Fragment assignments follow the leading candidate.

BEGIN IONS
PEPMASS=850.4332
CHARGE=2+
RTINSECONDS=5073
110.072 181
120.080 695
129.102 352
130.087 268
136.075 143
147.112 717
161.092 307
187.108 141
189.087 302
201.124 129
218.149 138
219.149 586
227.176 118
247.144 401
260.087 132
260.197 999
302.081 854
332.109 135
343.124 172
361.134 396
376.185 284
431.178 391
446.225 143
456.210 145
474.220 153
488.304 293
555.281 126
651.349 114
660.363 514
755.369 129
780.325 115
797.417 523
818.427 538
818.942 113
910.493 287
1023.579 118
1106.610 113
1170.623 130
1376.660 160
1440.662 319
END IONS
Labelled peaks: 110.072 [immonium H], 129.102 [y1-H2O], 130.087 [y1-NH3], 147.112 [y1], 187.108 [b2], 227.176 [internal-LL], 260.197 [y2], 332.109 [internal-SED], 431.178 [b4], 488.304 [y4], 660.363 [y6], 797.417 [y7], 818.427 [prec-CH4SO++], 910.493 [y8], 1023.579 [y9], 1170.623 [y10], 1376.660 [b13-CH4SO], 1440.662 [b13]
Candidates, best first:
1. VSEDVM[+15.9949]LLHGDLDLK (99%)
Chemical formula: C73H122N18O26S
Theoretical neutral mass: 1698.8498 Da
Error: +1.2 ppm
Matched intensity: 52%
Measured neutral mass: 1698.852 Da

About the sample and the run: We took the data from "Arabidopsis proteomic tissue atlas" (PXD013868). Sample origin: Arabidopsis thaliana. Recorded for this sample: strain: Columbia-0; genotype: wild type. The peptides result from digestion with trypsin. The spectra come from Q Exactive HF, and fragmentation was by HCD.